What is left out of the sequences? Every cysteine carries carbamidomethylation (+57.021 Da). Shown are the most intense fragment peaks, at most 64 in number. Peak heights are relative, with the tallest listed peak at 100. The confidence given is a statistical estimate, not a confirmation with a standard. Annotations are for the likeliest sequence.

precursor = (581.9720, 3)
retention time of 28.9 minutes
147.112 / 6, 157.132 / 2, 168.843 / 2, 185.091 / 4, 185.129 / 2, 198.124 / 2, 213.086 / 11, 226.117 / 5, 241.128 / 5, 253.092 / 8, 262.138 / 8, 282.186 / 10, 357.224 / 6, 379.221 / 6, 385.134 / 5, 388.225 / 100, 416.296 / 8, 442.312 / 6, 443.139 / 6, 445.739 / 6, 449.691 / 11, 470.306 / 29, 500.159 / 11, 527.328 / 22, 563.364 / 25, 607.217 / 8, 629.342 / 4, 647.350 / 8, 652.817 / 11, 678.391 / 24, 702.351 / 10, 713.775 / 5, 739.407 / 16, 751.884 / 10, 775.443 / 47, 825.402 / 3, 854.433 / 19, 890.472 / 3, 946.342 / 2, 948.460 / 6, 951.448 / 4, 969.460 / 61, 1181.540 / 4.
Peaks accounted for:
| m/z | ion |
|---|---|
| 147.11 | y1 |
| 416.30 | y3 |
| 563.36 | y4 |
| 282.19 | y4^2+ |
| 678.39 | y5 |
| 775.44 | y6 |
| 388.23 | y6^2+ |
| 890.47 | y7 |
| 445.74 | y7^2+ |
| 357.22 | b3 |
| 470.31 | b4 |
| 527.33 | b5 |
| 739.41 | b7 |
| 854.43 | b8 |
| 969.46 | b9 |
| 1181.54 | b11 |
| 379.22 | y6-18^2+ |
| 241.13 | b2-17 |
| 951.45 | b9-18 |
| 442.31 | a4 |
| 185.09 | internal PD-28 |
| 213.09 | internal PD |
| 385.13 | internal GPDD |
| 443.14 | internal PDDD |
| 629.34 | internal PDFLR |
Hits:
  TRVIGPDDDPDFLRK: 99%
Modifications: none | Chemical formula: C76H122N22O25 | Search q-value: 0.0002 | Protein match: Uncharacterized protein (MSMEG_0976, A0QR40) | Position in protein: 30-44 | Organism: Mycolicibacterium smegmatis | Precursor neutral mass: 1742.894 Da

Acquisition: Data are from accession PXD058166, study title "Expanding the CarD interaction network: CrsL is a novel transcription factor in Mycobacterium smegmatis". Source organism: Mycolicibacterium smegmatis. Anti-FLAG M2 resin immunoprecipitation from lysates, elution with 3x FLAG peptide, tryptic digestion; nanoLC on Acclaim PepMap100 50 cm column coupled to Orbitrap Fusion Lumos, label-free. Sample details: material: cells; genotype: wild type (untagged); time: stationary phase (24 h); medium: Middlebrook 7H9 with 0.2% glycerol and 0.05% Tween 80; extract: anti-FLAG immunoprecipitation eluate. Cleavage enzyme: trypsin. The fragmentation method was HCD, and the measurements were made on Orbitrap Fusion Lumos.